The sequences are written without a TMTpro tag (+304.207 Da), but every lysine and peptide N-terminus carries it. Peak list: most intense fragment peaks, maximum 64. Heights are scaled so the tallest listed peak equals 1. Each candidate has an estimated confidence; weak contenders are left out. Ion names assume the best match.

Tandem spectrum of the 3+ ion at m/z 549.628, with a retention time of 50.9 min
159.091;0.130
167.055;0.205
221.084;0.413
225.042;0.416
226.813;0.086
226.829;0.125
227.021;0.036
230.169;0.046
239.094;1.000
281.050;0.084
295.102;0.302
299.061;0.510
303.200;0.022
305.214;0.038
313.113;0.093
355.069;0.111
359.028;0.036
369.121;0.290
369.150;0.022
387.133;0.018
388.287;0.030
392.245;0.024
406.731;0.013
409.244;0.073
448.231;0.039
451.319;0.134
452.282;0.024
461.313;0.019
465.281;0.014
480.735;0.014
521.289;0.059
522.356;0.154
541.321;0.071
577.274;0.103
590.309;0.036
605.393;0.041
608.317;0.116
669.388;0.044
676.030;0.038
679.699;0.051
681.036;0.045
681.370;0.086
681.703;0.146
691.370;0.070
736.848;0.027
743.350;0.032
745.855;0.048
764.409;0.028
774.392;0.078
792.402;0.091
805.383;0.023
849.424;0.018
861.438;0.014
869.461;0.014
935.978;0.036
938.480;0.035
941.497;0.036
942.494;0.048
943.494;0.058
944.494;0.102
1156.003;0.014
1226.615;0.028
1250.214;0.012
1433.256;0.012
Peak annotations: y1 +K 451.32, y2 +A 522.36, y3 +M(+15.99) 669.39, y5 +SW 942.49, b1 +S 392.25, b2 +E 521.29, b3 +S 608.32, b5 +PS 792.40, y3-CH4SO 605.39, b3-H2O 590.31, b5-H2O 774.39, a5 764.41, imm. W 159.09, tag ion 305.21
Top candidate: SESPSWM(+15.99)AK
Estimated confidence: 90%
Modified residues: oxidation on M7
Elemental formula: C60[13C]14H117N13[15N]4O22S
Calculated monoisotopic mass: 1645.8631 Da
Explained intensity: 17%
Bonds covered: 8 of 8
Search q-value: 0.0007
Species: Bdellovibrio bacteriovorus

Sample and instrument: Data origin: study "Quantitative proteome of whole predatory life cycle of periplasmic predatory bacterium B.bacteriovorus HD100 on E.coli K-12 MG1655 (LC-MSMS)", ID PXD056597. Sampled organism(s): Bdellovibrio bacteriovorus HD100. The sample: strain: HD100 and K-12 MG1655; material: cell pellet; genotype: wild type; medium: Ca/HEPES buffer. Proteins were cut into peptides with trypsin. MS instrument: Orbitrap Fusion Lumos.